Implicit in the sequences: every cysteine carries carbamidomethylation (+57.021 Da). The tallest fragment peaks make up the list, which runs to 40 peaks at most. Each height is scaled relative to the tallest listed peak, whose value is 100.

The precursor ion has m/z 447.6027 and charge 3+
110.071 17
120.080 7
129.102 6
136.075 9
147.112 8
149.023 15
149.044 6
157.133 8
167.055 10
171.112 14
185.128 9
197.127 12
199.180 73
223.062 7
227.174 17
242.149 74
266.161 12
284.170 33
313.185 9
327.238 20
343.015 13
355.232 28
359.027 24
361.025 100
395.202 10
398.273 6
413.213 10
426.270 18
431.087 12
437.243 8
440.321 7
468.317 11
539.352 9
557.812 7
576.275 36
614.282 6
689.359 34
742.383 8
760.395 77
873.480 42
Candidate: ILGALLAIYEHK
Confidence: 0.99
Mods: none | Elemental formula: C64H105N15O16 | Monoisotopic mass: 1339.7864 Da | Precursor neutral mass: 1339.786 Da
Interpreted peaks:
m/z 110.071: immonium H
m/z 129.102: y(1)-18
m/z 136.075: immonium Y
m/z 147.112: y(1)
m/z 157.133: int AL-28
m/z 171.112: int LG
m/z 185.128: int AL
m/z 199.180: a(2)
m/z 227.174: b(2)
m/z 242.149: int LGA
m/z 266.161: y(2)-18
m/z 284.170: y(2)
m/z 327.238: a(4)
m/z 355.232: b(4)
m/z 395.202: y(3)-18
m/z 413.213: y(3)
m/z 437.243: y(7)(2+)
m/z 440.321: a(5)
m/z 468.317: b(5)
m/z 557.812: y(10)(2+)
m/z 576.275: y(4)
m/z 689.359: y(5)
m/z 742.383: y(6)-18
m/z 760.395: y(6)
m/z 873.480: y(7)

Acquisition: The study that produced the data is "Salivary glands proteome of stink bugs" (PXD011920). The sample: material: salivary glands (mature females); extract: soluble protein, trypsin digest. enzyme=trypsin. MS/MS acquired on Q Exactive Plus.